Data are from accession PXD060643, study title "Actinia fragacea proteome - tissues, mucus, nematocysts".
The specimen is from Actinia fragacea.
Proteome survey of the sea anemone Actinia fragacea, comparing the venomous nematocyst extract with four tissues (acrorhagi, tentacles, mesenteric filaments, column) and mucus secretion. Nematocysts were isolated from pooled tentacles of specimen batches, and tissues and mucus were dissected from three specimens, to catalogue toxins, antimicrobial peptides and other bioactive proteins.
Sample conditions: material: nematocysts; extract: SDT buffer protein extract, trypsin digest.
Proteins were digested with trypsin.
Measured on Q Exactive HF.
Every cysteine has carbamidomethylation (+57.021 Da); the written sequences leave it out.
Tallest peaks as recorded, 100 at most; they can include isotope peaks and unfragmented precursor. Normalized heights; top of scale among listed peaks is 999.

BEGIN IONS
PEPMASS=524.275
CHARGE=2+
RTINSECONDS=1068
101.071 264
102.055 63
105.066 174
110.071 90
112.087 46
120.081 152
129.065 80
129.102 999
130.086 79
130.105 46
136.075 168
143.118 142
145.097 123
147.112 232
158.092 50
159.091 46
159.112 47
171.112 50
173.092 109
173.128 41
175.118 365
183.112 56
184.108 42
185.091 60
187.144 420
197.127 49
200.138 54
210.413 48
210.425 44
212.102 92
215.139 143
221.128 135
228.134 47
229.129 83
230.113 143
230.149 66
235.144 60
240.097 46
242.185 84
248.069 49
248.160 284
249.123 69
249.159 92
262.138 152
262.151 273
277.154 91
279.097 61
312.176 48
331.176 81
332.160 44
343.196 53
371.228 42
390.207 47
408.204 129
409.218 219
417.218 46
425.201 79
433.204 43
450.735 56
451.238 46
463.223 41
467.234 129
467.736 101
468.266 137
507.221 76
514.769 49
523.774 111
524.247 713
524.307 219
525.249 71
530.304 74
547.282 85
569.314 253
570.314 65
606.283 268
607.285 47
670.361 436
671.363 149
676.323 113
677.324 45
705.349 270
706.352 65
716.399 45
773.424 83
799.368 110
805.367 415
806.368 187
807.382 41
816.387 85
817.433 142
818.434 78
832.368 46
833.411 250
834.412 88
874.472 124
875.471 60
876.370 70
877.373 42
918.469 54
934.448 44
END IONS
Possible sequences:
- TLQVSENTR, probability 98%
Modifications: none
Formula: C42H74N14O17
Monoisotopic mass: 1046.5356 Da
Backbone bonds with an ion: 5 of 8
Stretches of unproven order: T1-L2, S5-E6, N7-T8
Annotation: 101.071 -> Q immonium; 102.055 -> E immonium; 112.087 -> R-NH3 immonium; 158.092 -> y1-NH3; 175.118 -> y1; 187.144 -> a2; 197.127 -> b2-H2O; 215.139 -> b2; 343.196 -> b3; 390.207 -> y3; 408.204 -> y7-H2O^2+; 606.283 -> y5; 607.285 -> y5 isotope; 705.349 -> y6; 706.352 -> y6 isotope; 816.387 -> y7-NH3; 833.411 -> y7; 834.412 -> y7 isotope